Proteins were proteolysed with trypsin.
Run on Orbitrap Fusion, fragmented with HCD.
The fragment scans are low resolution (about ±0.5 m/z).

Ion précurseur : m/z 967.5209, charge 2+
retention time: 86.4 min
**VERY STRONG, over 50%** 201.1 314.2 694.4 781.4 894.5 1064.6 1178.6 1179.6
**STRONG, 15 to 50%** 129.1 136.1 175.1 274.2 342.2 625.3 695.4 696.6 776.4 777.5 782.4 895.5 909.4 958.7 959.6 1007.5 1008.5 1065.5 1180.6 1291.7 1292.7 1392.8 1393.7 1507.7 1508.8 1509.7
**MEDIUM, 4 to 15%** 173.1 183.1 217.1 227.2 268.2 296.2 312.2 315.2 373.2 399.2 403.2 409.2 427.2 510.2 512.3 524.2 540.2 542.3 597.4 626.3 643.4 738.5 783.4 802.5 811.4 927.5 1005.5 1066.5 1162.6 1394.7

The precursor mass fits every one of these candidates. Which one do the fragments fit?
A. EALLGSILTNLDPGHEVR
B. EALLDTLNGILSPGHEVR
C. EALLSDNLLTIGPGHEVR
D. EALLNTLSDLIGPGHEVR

B
Matched b and y ion counts: 13 for A, 23 for B, 12 for C and 15 for D.

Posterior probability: 99%
Peak annotations: 173.1 -> a(2), 175.1 -> y(1), 183.1 -> b(2)-18, 201.1 -> b(2), 274.2 -> y(2), 296.2 -> b(3)-18, 314.2 -> b(3), 399.2 -> a(4), 403.2 -> y(3), 409.2 -> b(4)-18, 427.2 -> b(4), 524.2 -> b(5)-18, 540.2 -> y(4), 542.3 -> b(5), 597.4 -> y(5), 625.3 -> b(6)-18, 626.3 -> b(6)-18 13C, 643.4 -> b(6), 694.4 -> y(6), 695.4 -> y(6) 13C, 738.5 -> b(7)-18, 781.4 -> y(7), 782.4 -> y(7) 13C, 894.5 -> y(8), 895.5 -> y(8) 13C, 909.4 -> b(9)-18, 927.5 -> b(9), 958.7 -> precursor-18(2+), 1007.5 -> y(9), 1008.5 -> y(9) 13C, 1064.6 -> y(10), 1065.5 -> y(10) 13C, 1178.6 -> y(11), 1179.6 -> y(11) 13C, 1291.7 -> y(12), 1292.7 -> y(12) 13C, 1392.8 -> y(13), 1393.7 -> y(13) 13C, 1507.7 -> y(14), 1508.8 -> y(14) 13C